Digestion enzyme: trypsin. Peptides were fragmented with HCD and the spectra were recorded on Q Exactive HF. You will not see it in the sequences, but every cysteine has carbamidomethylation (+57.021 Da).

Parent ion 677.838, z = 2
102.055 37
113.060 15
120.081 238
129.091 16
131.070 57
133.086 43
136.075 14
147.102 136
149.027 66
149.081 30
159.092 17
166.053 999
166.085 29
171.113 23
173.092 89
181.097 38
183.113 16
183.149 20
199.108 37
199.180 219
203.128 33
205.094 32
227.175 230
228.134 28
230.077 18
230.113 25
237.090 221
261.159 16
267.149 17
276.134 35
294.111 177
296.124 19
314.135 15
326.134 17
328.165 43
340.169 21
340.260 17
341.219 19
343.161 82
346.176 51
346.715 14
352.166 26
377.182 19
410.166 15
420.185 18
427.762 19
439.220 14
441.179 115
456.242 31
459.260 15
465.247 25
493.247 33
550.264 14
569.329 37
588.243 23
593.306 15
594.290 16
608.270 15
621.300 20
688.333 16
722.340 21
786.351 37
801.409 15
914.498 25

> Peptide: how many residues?
Residues: 12.

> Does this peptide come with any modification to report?
Yes. To be listed: oxidation on M12.

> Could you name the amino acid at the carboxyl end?
Methionine [M].

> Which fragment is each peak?
* 166.053 = y(1)
* 237.090 = y(2)
* 294.111 = y(3)
* 441.179 = y(4)
* 588.243 = y(5)
* 786.351 = y(7)
* 227.175 = b(2)
* 340.260 = b(3)
* 569.329 = b(5)
* 914.498 = b(8)
* 102.055 = y(1)-CH4SO
* 173.092 = y(2)-CH4SO
* 230.113 = y(3)-CH4SO
* 377.182 = y(4)-CH4SO
* 199.180 = a(2)
* 171.113 = int. PT-CO
* 181.097 = int. PT-H2O
* 199.108 = int. PT
* 228.134 = int. LN
* 230.077 = int. ND
* 276.134 = int. FGA
* 296.124 = int. DPT-H2O
* 314.135 = int. DPT
* 328.165 = int. PTF-H2O
* 341.219 = int. LLN
* 343.161 = int. LND
* 346.176 = int. PTF
* 352.166 = int. FFG
* 456.242 = int. LLND
* 493.247 = int. PTFF
* 550.264 = int. PTFFG
* 621.300 = int. PTFFGA
* 120.081 = Imm-F

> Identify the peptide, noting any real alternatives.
{"ILLNDPTFFGAM(ox)": 0.99}

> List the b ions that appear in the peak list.
b2, b3, b5 and b8.

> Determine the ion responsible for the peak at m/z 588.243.
Peak m/z 588.243 -> y(5): the last 5 residues (FFGAM), charge 1+.

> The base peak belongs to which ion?
The peak at m/z 166.053 belongs to y(1), i.e. the last residue (M), charge 1+.